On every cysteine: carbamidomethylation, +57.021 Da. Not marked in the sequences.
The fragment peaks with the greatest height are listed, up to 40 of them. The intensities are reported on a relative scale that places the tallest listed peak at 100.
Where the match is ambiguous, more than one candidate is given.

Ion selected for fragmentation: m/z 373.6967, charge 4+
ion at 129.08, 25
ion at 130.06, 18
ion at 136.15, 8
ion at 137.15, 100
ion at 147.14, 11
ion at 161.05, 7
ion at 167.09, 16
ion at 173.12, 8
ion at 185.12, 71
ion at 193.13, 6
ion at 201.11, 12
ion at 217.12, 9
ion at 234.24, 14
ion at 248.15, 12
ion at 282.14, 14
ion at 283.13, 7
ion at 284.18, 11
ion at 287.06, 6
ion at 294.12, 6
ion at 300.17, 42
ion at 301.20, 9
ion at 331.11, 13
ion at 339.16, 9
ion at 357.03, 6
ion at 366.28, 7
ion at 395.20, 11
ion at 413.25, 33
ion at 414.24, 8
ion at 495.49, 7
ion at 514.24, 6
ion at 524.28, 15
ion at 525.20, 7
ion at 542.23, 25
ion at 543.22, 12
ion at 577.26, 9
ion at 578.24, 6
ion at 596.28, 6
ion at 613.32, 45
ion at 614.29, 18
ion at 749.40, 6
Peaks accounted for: 185.12 is y1; 300.17 is y2; 542.23 is y4; 613.32 is y5; 749.40 is y6; 284.18 is b2; 514.24 is b4; 167.09 is y1-H2O; 282.14 is y2-H2O; 524.28 is y4-H2O; 366.28 is y6-H2O++; 395.20 is b3-H2O or y3-H2O; 413.25 is y3 or b3; 525.20 is y4-H2O isotope; 543.22 is y4 isotope; 614.29 is y5 isotope
Putative peptide: FK[+8.0142]ETNDK[+8.0142]AELDR[+10.0083] (prob. 99%)
Modifications: a heavy SILAC label on K2, a heavy SILAC label on K7 and a heavy SILAC label on R12 | Theoretical neutral mass: 1490.7575 Da | Mass error: +0.1 ppm | Share of listed intensity explained: 51% | Precursor neutral mass: 1490.758 Da

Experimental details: Material from Homo sapiens was analysed. The mass spectrometer was Orbitrap Fusion. Fragment masses are of low resolution, good to about 0.5 m/z.